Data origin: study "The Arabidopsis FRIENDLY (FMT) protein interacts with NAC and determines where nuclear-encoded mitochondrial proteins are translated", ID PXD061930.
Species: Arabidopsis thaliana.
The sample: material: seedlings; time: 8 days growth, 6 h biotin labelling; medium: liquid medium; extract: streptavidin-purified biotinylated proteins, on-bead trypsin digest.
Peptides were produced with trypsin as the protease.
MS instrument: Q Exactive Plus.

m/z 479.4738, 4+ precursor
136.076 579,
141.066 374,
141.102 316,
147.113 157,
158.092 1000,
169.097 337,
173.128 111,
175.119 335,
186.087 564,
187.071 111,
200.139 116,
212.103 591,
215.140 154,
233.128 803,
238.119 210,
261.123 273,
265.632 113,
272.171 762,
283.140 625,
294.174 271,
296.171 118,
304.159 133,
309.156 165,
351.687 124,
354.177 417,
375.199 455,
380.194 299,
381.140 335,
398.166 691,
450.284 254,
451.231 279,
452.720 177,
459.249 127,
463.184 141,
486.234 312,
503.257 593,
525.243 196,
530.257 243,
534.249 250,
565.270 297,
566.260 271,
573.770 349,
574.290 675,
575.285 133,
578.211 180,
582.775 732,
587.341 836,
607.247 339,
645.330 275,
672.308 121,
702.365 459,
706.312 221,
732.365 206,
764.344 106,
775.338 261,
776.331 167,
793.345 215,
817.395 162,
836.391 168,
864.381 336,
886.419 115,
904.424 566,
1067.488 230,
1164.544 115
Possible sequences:
- NAPAPNADPYSDN[+0.9840]HFRK (99%)
Chemical formula: C83H119N25O28
Theoretical neutral mass: 1913.8656 Da
Share of listed intensity explained: 62%
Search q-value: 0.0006
Protein: Phragmoplastin DRP1C (DRP1C, Q8LF21)
Taxon: Arabidopsis thaliana
Peak identities: y1 at 147.11; y3 at 450.28; y4 at 587.34; y4++ at 294.17; y5 at 702.37; y5++ at 351.69; y6 at 817.40; y7 at 904.42; y7++ at 452.72; y8 at 1067.49; y8++ at 534.25; y9 at 1164.54; y9++ at 582.78; b2 at 186.09; b3 at 283.14; b4 at 354.18; b5 at 451.23; b6 at 565.27; y7-H2O at 886.42; y8-H2O++ at 525.24; y9-H2O++ at 573.77; a2 at 158.09; int AP-CO at 141.10; int AP at 169.10; int AD at 187.07; int PN at 212.10; int PY-CO at 233.13; int PY at 261.12; int PAPN at 380.19; int PNAD at 398.17; int DPYS at 463.18; int PAPNAD at 566.26; int PYSDN[+0.9840] at 578.21; Y immonium at 136.08